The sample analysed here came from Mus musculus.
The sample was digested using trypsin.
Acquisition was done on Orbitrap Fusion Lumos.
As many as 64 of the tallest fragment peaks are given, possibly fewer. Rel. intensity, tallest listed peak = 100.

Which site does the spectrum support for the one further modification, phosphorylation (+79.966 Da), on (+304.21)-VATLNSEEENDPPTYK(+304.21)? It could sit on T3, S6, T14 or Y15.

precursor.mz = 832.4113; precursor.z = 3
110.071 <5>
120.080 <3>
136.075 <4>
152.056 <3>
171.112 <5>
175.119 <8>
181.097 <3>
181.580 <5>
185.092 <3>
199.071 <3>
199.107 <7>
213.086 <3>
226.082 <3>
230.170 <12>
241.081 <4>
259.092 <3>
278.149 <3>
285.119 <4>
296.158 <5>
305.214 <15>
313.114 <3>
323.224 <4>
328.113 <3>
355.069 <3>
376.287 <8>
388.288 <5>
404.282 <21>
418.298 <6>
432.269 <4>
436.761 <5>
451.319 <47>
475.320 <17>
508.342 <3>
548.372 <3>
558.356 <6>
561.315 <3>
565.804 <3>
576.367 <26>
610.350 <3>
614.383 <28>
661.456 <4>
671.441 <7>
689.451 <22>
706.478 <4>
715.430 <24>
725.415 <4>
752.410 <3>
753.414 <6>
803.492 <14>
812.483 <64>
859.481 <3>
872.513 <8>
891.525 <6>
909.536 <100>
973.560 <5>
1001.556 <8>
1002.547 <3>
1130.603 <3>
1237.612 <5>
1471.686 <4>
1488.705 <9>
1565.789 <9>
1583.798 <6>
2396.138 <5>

When tested against b3 at 576.367, b4 at 689.451 and b5 at 803.492, the placement at S6 holds and the placement at T3 does not. The modification must be on S6, not on T14, to fit y3 at 715.430, y4 at 812.483 and y5 at 909.536. Ion evidence (y2 at 614.383, y4 at 812.483 and y5 at 909.536) fits S6, not Y15. The position is S6, as in (+304.21)-VATLNS(+79.97)EEENDPPTYK(+304.21).

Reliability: 99%
Fragment matches: 136.075: imm Y, 171.112: internal-PT-CO, 181.097: internal-PT-H2O, 185.092: internal-DP-CO, 199.107: internal-PT, 213.086: internal-DP, 241.081: internal-EE-H2O, 259.092: internal-EE, 278.149: internal-PPT-H2O, 296.158: internal-PPT, 305.214: cleaved tag, 376.287: a1, 404.282: b1, 451.319: y1, 475.320: b2, 548.372: a3, 558.356: b3-H2O, 576.367: b3, 614.383: y2, 661.456: a4, 671.441: b4-H2O, 689.451: b4, 715.430: y3, 803.492: b5, 812.483: y4, 872.513: b6-H3PO4, 891.525: y5-H2O, 909.536: y5, 1001.556: b7-H3PO4, 1130.603: b8-H3PO4, 1488.705: b11-H3PO4